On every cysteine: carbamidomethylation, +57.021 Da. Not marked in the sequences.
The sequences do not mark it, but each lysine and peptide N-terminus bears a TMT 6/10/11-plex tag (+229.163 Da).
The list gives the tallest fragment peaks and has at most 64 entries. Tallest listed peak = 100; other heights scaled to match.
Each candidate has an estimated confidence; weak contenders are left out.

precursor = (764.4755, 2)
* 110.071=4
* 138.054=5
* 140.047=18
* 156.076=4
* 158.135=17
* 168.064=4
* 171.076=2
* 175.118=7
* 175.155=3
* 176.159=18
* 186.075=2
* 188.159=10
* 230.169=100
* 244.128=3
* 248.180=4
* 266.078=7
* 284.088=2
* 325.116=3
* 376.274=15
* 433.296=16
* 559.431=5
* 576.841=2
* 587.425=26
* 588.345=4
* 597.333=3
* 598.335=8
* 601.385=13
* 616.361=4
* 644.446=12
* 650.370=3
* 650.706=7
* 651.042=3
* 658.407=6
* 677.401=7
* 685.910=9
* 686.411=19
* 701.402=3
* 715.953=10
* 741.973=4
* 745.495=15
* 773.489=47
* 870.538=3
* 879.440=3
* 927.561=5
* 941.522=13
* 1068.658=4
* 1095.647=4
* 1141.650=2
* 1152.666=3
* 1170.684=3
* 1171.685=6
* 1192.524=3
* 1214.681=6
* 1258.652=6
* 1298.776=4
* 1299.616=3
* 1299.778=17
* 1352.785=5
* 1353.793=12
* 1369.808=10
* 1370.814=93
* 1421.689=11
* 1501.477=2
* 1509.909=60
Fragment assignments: y1 +K 376.27 | y2 +G 433.30 | y4 +PA 601.39 | y5 +G 658.41 | y8 +GEP 941.52 | b1 +K 587.43 | b2 +G 644.45 | b3 +E 773.49 | b4 +P 870.54 | b5 +G 927.56 | b7 +PA 1095.65 | b8 +G 1152.67 | b8^2 576.84 | a1 559.43 | a3 745.50 | intact tag 230.17
Potential peptides:
- KGEPGPAGK: firm, 99%
Chemical formula: C60[13C]12H121N14[15N]3O18 | Calculated mass: 1526.9389 Da | Matched intensity: 39% | Residues whose order the peaks leave open: P6-A7

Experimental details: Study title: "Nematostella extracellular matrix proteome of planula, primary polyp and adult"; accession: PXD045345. The biological source of the sample is Nematostella vectensis. Experimental condition: material: decellularized mesoglea (extracellular matrix). The digesting enzyme was trypsin. Instrument used: Q Exactive.